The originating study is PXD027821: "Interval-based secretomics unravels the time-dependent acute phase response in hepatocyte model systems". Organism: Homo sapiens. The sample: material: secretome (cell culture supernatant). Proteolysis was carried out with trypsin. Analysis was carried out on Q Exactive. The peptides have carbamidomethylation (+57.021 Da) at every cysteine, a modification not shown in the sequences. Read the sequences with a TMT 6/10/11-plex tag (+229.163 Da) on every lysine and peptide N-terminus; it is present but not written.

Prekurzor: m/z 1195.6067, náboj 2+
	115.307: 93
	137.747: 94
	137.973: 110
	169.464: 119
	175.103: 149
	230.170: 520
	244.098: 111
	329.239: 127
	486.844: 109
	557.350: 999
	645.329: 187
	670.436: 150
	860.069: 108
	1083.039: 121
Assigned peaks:
645.329 y5
329.239 b1
557.350 b3
670.436 b4
230.170 intact tag
Assignment: VLDIPGQDSETVFDIQNDR, low, 60%
Precursor neutral mass: 2389.199 Da